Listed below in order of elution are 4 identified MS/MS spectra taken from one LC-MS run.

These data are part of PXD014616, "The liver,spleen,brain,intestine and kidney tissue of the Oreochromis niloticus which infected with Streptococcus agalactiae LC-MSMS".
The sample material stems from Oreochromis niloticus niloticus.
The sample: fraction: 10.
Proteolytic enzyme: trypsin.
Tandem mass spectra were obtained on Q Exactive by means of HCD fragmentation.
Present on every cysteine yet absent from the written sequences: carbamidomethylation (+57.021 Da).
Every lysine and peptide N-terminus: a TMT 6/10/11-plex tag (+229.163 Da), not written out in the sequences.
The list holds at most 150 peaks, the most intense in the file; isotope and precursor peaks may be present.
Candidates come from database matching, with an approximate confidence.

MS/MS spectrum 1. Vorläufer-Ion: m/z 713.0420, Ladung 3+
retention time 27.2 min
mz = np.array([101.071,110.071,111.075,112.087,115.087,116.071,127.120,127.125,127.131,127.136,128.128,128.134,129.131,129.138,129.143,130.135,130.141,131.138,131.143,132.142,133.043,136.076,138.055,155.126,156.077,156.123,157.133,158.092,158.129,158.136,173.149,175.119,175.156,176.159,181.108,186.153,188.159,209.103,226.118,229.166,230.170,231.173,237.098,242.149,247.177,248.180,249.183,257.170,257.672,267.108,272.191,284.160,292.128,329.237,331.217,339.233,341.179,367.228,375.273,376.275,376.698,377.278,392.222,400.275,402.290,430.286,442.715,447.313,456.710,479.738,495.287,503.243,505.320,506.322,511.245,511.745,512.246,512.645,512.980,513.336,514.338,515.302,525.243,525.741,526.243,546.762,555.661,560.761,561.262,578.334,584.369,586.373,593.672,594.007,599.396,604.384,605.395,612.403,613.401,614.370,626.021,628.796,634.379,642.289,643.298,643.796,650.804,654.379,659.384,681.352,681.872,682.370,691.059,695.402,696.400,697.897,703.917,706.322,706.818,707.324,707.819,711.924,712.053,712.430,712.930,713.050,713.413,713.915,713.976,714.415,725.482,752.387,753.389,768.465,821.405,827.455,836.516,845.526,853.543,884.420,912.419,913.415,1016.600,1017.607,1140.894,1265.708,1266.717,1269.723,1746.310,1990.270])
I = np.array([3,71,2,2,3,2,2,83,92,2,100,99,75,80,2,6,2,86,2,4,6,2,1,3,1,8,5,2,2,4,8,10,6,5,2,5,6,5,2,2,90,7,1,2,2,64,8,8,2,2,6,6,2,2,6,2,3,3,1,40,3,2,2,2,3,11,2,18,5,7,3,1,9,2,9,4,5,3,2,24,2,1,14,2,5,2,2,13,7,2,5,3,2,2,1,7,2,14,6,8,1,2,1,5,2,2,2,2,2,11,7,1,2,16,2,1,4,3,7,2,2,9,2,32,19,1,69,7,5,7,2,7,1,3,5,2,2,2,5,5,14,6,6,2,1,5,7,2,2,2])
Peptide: HQADACHAYQIVHK as its M+1 isotope
Reliability: confident, 99%
Next best: none close
Chemical formula: C88[13C]8H148N26[15N]2O25S; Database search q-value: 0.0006
Peak identities:
tag reporter: 128.128
tag reporter: 128.134
tag reporter: 127.131
intact tag: 230.170
tag reporter: 131.138
tag reporter: 127.125
tag reporter: 129.138
tag reporter: 129.131
immonium H: 110.071
y(1): 376.275
y(2): 513.336
y(3): 612.403
b(6): 912.419
b(7)++: 525.243
b(8)++: 560.761
b(4): 681.352
y(2)++: 257.170
intact tag M+1: 231.173
b(10)++ M+1: 706.818
b(5): 752.387
b(8)++ M+1: 561.262
immonium C(cam): 133.043
tag reporter: 130.135
y(3) M+1: 613.401
y(6): 1016.600
b(6) M+1: 913.415
b(9)++: 642.289
y(5): 853.543
a(6): 884.420
b(6)++: 456.710
tag reporter M+1: 132.142
b(4)++: 341.179
b(1): 367.228
immonium Q: 101.071
b(10)++: 706.322
b(2): 495.287
b(5)++: 376.698
tag reporter: 129.143
y(2) M+1: 514.338
tag reporter: 130.141
y(5)-NH3: 836.516
b(7)++ M+1: 525.741
y(4): 725.482
tag reporter: 131.143
y(1) M+1: 377.278
b(10)++ M+2: 707.324
immonium Y: 136.076
y(2)++ M+1: 257.672
y(6) M+1: 1017.607
tag reporter: 127.136
a(1): 339.233
tag reporter: 127.120
immonium H M+1: 111.075
b(5) M+1: 753.389

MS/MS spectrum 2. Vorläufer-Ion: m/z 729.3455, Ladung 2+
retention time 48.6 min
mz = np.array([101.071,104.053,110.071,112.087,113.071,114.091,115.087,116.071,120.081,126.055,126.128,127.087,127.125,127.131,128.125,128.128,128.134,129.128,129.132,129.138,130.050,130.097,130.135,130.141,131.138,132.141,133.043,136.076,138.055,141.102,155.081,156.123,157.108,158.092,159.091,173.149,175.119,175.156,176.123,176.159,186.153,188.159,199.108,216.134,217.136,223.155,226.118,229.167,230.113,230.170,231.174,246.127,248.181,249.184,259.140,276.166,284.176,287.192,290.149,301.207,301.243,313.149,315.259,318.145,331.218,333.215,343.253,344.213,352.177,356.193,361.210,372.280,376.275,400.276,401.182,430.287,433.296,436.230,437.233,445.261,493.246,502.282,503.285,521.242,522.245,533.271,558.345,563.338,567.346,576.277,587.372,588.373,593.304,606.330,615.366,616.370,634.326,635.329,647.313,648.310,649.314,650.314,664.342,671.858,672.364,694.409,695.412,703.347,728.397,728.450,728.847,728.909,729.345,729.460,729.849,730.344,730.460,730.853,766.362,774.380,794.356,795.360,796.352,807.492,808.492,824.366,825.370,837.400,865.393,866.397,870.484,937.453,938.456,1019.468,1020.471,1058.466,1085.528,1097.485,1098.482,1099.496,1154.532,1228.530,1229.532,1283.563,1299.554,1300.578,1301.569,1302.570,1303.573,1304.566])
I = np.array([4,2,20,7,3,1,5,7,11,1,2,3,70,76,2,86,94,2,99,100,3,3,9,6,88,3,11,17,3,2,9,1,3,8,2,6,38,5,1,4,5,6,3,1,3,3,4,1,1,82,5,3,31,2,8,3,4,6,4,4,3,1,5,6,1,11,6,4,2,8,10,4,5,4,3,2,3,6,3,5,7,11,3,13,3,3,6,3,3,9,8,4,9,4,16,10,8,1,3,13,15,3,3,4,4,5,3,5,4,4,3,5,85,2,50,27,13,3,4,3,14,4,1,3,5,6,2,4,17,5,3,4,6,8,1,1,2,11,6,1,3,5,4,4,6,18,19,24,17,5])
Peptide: MCICAPGYTR
Reliability: confident, 99%
Next best: none close
Chemical formula: C58[13C]4H101N16[15N]O17S3; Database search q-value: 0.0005; Cleavage: one end was not made by the enzyme
Peak identities:
tag reporter: 129.138
tag reporter: 129.132
tag reporter: 128.134
tag reporter: 131.138
tag reporter: 128.128
parent++: 729.345
intact tag: 230.170
tag reporter: 127.131
tag reporter: 127.125
parent++ M+1: 729.849
y(1): 175.119
parent++ M+2: 730.344
b(5): 865.393
immonium Y: 136.076
b(4): 794.356
b(2): 521.242
a(1): 333.215
immonium C(cam): 133.043
y(9): 1097.485
b(1): 361.210
y(5)-NH3: 576.277
tag reporter: 130.135
y(5): 593.304
y(2)-NH3: 259.140
b(7): 1019.468
y(1)-NH3: 158.092
b(3): 634.326
immonium R-NH3: 112.087
a(2): 493.246
y(7): 824.366
y(9) M+1: 1098.482
tag reporter: 130.141
internal PGY: 318.145
intact tag M+1: 231.174
b(5) M+1: 866.397
b(4) M+1: 795.360
y(8): 937.453
a(5): 837.400
a(3): 606.330
a(4): 766.362
internal APG: 226.118
y(6): 664.342
y(2): 276.166
tag reporter M+1: 132.141
b(2) M+1: 522.245
y(6)-NH3: 647.313
y(1)-H2O: 157.108
y(7) M+1: 825.370
tag reporter: 126.128
immonium M: 104.053
tag reporter: 129.128
tag reporter: 128.125
b(7) M+1: 1020.471
b(3) M+1: 635.329
y(1) M+1: 176.123

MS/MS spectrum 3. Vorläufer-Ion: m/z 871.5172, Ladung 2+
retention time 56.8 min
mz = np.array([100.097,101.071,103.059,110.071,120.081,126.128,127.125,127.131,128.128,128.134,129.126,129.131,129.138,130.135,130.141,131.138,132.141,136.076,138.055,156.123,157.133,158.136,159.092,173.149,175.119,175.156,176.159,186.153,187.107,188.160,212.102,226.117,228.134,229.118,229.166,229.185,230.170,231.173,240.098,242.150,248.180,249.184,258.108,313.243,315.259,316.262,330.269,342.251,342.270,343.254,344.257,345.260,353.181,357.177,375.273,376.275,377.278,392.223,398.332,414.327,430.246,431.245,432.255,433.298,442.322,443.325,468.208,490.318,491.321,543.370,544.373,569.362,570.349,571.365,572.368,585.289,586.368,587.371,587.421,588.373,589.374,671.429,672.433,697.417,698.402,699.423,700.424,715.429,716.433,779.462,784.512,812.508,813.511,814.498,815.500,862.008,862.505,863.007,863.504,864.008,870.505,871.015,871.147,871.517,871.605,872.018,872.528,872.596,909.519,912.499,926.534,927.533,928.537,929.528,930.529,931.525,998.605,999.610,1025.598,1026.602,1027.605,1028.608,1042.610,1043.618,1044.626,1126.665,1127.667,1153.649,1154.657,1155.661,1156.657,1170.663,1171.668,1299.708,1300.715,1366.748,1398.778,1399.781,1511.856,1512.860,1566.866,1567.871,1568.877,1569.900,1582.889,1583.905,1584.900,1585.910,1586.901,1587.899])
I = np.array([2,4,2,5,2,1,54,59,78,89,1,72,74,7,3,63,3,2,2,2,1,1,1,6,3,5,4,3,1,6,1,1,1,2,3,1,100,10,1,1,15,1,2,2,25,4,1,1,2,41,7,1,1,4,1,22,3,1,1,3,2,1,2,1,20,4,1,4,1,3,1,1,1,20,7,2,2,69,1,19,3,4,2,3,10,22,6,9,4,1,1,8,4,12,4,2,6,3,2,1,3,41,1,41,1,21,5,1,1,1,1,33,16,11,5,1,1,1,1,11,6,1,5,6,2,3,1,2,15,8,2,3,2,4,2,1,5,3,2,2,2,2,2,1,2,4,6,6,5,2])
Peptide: IVEQLDVQPNK as its M+1 isotope
Reliability: confident, 99%
Next best: none close
Chemical formula: C72[13C]8H135N17[15N]2O23; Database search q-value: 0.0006
Peak identities:
intact tag: 230.170
tag reporter: 128.134
tag reporter: 128.128
tag reporter: 129.138
tag reporter: 129.131
y(3): 587.371
tag reporter: 131.138
tag reporter: 127.131
tag reporter: 127.125
parent++ M+1: 871.517
b(1): 343.254
parent++: 871.015
b(6): 927.533
a(1): 315.259
y(1): 376.275
b(4): 699.423
parent++ M+2: 872.018
b(3): 571.365
b(2): 442.322
y(3) M+1: 588.373
b(6) M+1: 928.537
b(8): 1154.657
y(5): 814.498
b(7): 1026.602
y(6): 929.528
y(4)-NH3: 698.402
intact tag M+1: 231.173
y(4): 715.429
b(8) M+1: 1155.661
b(5): 812.508
b(1) M+1: 344.257
b(3) M+1: 572.368
tag reporter: 130.135
b(4) M+1: 700.424
parent-NH3++: 862.505
y(7) M+1: 1043.618
b(7) M+1: 1027.605
y(7): 1042.610
y(10): 1398.778
y(6) M+1: 930.529
internal VEQ: 357.177
immonium Q: 101.071
y(5) M+1: 815.500
y(2): 490.318
b(2) M+1: 443.325
a(4): 671.429
y(9): 1299.708
y(4) M+1: 716.433
b(5) M+1: 813.511
a(1) M+1: 316.262
y(10) M+1: 1399.781
y(4)-H2O: 697.417
a(3): 543.370
parent-NH3++ M+1: 863.007
tag reporter M+1: 132.141
a(2): 414.327
tag reporter: 130.141
y(1) M+1: 377.278
a(8): 1126.665
y(8): 1170.663
y(3) M+2: 589.374
b(8) M+2: 1156.657
y(9) M+1: 1300.715
y(7) M+2: 1044.626
internal VE: 229.118
parent-H2O++: 862.008
parent-NH3++ M+2: 863.504
a(4) M+1: 672.433
internal EQ: 258.108
y(8) M+1: 1171.668
y(8)-NH3: 1153.649
a(7): 998.605
parent-NH3++ M+3: 864.008
internal PN: 212.102
a(5): 784.512
b(1) M+2: 345.260
b(7) M+2: 1028.608
a(8) M+1: 1127.667
tag reporter: 129.126
internal QL: 242.150
internal EQ-H2O: 240.098
a(3) M+1: 544.373
y(3)-H2O: 569.362
b(6)-H2O: 909.519
tag reporter: 126.128
internal QP: 226.117
a(7) M+1: 999.610
y(3)-NH3: 570.349
internal VQ: 228.134
y(2) M+1: 491.321
y(6) M+2: 931.525
y(6)-NH3: 912.499

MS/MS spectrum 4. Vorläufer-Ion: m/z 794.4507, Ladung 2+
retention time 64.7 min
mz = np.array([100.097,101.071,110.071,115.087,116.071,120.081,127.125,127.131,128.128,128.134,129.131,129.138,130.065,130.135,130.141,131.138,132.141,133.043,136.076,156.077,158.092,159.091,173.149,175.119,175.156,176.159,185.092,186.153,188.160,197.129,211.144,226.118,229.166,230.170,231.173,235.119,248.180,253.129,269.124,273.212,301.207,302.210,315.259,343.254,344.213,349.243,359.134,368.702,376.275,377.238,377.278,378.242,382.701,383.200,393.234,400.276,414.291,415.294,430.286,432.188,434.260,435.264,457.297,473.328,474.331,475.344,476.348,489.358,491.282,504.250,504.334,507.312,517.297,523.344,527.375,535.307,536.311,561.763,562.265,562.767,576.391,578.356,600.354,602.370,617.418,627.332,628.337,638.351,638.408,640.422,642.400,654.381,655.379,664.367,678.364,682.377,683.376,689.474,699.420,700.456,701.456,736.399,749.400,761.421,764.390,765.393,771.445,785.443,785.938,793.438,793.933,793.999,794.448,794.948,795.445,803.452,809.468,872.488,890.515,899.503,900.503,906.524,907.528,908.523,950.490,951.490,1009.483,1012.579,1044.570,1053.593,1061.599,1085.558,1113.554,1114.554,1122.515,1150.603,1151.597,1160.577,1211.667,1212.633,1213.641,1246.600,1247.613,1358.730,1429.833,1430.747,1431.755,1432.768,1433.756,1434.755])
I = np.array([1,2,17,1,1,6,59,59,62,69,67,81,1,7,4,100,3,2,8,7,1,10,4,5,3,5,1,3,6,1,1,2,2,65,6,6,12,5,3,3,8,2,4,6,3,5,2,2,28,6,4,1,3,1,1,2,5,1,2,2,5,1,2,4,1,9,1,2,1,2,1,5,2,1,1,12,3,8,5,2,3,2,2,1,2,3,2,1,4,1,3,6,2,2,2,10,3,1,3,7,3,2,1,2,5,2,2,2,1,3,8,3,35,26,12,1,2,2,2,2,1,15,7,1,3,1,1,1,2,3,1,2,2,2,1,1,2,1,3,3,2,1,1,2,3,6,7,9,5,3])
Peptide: FGTFPGNYVK
Reliability: confident, 99%
Next best: none close
Chemical formula: C71[13C]8H116N14[15N]2O18; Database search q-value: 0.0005; Cleavage: one end was not made by the enzyme
Peak identities:
tag reporter: 131.138
tag reporter: 129.138
tag reporter: 128.134
tag reporter: 129.131
intact tag: 230.170
tag reporter: 128.128
tag reporter: 127.125
tag reporter: 127.131
parent++: 794.448
y(1): 376.275
parent++ M+1: 794.948
y(6): 906.524
parent++ M+2: 795.445
b(3): 535.307
b(4): 682.377
y(2): 475.344
immonium Y: 136.076
tag reporter: 130.135
y(6) M+1: 907.528
b(1): 377.238
a(4): 654.381
intact tag M+1: 231.173
immonium F: 120.081
a(1): 349.243
b(2): 434.260
a(3): 507.312
y(3): 638.408
y(1) M+1: 377.278
tag reporter: 130.141
b(7): 950.490
y(9): 1211.667
b(3) M+1: 536.311
internal PGN: 269.124
b(9): 1212.633
tag reporter M+1: 132.141
y(7): 1053.593
b(4) M+1: 683.376
internal PGNY: 432.188
b(8): 1113.554
parent-H2O++: 785.443
b(5)-H2O: 761.421
b(4)-H2O: 664.367
y(5): 809.468
a(4) M+1: 655.379
b(8) M+1: 1114.554
a(8): 1085.558
b(3)-H2O: 517.297
b(9) M+1: 1213.641
b(2) M+1: 435.264
parent-H2O++ M+1: 785.938
y(2) M+1: 476.348
b(1) M+1: 378.242
y(6) M+2: 908.523
b(7) M+1: 951.490